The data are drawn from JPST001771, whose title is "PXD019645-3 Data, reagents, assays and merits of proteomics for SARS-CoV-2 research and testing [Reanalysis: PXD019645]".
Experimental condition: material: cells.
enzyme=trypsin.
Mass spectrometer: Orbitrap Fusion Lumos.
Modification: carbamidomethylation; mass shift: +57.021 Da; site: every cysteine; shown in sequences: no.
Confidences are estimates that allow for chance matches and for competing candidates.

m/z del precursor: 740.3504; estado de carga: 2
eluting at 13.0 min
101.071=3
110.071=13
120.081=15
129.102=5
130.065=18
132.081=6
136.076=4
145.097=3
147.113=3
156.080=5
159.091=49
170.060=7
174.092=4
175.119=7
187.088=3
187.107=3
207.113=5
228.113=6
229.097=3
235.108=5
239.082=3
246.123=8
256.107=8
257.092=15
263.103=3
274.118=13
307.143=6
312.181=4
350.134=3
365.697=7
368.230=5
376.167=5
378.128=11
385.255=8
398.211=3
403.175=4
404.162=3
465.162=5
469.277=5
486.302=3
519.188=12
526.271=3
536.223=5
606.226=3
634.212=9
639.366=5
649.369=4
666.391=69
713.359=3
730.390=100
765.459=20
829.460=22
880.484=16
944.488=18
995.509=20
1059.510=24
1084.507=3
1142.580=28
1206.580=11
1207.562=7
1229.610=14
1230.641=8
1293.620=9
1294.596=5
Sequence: WSFDDVPM[Oxidation]TPLR (0.99)
PTMs: oxidation on M8
Theoretical neutral mass: 1478.6864 Da
Bonds covered: 9 of 11
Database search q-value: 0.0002
Stretches of unproven order: P7-M8, P10-L11
Fragment annotation: 175.119 (y1), 385.255 (y3), 486.302 (y4), 730.390 (y6), 365.697 (y6++), 829.460 (y7), 944.488 (y8), 1059.510 (y9), 1206.580 (y10), 1293.620 (y11), 274.118 (b2), 368.230 (y3-NH3), 469.277 (y4-NH3), 666.391 (y6-CH4SO), 713.359 (y6-NH3), 765.459 (y7-CH4SO), 880.484 (y8-CH4SO), 995.509 (y9-CH4SO), 1142.580 (y10-CH4SO), 1229.610 (y11-CH4SO), 256.107 (b2-H2O), 403.175 (b3-H2O), 246.123 (a2), 207.113 (internal SF-CO), 235.108 (internal SF), 263.103 (internal FD), 350.134 (internal SFD), 378.128 (internal FDD), 465.162 (internal SFDD), 120.081 (Imm-F), 159.091 (Imm-W)